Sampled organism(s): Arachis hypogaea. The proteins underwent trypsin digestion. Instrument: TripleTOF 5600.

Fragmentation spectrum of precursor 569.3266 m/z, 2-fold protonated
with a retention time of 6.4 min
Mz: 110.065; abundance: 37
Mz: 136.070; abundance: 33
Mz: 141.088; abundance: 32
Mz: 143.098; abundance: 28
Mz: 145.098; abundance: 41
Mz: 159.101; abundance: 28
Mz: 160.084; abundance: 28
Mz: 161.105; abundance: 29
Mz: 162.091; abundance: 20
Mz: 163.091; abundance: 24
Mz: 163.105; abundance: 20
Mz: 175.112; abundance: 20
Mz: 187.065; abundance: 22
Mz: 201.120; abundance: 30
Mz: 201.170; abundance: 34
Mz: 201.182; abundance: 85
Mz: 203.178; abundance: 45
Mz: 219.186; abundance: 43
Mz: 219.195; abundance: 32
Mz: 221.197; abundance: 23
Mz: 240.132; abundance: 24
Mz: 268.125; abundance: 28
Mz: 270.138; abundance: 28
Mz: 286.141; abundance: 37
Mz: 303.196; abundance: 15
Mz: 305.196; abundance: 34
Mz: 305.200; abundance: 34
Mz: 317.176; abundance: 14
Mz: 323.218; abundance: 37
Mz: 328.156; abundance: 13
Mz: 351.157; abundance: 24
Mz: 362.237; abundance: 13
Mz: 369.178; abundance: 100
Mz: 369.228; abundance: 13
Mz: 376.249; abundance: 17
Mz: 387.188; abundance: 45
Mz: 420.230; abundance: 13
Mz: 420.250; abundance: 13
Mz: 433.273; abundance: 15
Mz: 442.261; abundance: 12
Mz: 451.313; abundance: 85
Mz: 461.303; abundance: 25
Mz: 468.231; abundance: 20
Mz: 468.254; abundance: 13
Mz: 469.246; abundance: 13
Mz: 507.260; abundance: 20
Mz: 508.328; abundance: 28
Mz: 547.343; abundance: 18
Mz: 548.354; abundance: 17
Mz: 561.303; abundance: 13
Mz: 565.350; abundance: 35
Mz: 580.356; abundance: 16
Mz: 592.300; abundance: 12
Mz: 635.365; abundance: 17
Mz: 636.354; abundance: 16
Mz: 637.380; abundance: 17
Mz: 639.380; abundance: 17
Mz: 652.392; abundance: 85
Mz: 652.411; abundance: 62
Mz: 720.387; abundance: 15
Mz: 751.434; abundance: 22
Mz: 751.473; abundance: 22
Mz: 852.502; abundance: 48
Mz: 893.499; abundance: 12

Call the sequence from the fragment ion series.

A precursor at m/z 569.3266 with charge 2+ means a neutral mass of 1136.639 Da.

The y series is read from the C-terminus and starts from water plus a proton (19.018):
y1 451.313: +432.295 = K(+304.21)
y2 565.350: +114.037 = N
y3 652.392: +87.042 = S
y4 751.473: +99.081 = V
y5 852.502: +101.029 = T
Gap from the last y ion to MH+: 285.14 = perhaps E + R, or V + W (order unknown)

Start at 1.007 (a proton) and follow the b series from the N-terminus:
b ion 286.141: +285.134 = perhaps E + R, or V + W (order unknown)
b ion 387.188: +101.047 = T

These steps get as far as [285.134 Da]TVSNK(itraq8), leaving the gaps open.

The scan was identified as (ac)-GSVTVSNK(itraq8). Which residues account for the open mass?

285.134: (ac)-GSV, 285.132 by calculation
Its calculated mass is 1136.634 Da, and the precursor gives 1136.639.

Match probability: 99%
Interpreted peaks:
b3-H2O 268.125
b3 286.141
b4-H2O 369.178
b4 387.188
y1 451.313
b5-H2O 468.254
y2 565.350
y3-NH3 635.365
y3 652.392
y4 751.473
y5 852.502